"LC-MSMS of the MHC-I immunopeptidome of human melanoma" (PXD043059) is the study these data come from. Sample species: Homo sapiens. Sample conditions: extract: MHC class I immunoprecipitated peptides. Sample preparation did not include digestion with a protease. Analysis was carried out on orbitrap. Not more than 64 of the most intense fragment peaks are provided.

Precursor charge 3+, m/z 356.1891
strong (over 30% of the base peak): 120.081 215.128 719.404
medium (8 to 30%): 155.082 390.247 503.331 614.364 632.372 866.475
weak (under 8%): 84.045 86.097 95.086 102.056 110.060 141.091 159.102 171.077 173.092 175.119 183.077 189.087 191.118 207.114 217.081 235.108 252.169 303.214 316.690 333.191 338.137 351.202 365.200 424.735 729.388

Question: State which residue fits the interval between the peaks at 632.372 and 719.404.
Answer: The two peaks differ by 87.032; this matches serine (S), residue mass 87.032.

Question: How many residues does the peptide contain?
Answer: Its length is 9 residues.

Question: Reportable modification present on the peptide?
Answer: No, none.

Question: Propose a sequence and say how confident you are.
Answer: EAFSELSKR
ID confidence: near certain
Alternatives: -

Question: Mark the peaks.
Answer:
ion	m/z
y1	175.12
y2	303.21
y3	390.25
y4	503.33
y4++	252.17
y5	632.37
y5++	316.69
y6	719.40
y7	866.48
y5-H2O	614.36
y6-H2O++	351.20
y7-H2O++	424.74
b2-H2O	183.08
a1	102.06
a2	173.09
internal-SE-CO	189.09
internal-FS-CO	207.11
internal-SE	217.08
internal-FS	235.11
Imm-E-H2O	84.05
Imm-L/I	86.10
Imm-F	120.08

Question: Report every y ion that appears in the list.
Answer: y1, y2, y3, y4, y5, y6 and y7.

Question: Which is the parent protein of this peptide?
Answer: Epidermal growth factor receptor kinase substrate 8 (EPS8, Q12929), residues 292 to 300.

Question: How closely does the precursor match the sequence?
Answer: The error is 0.0 ppm relative to the theoretical m/z of 356.1891.

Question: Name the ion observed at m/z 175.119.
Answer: Peak at m/z 175.119, assigned y1: the last residue (R), charge 1+.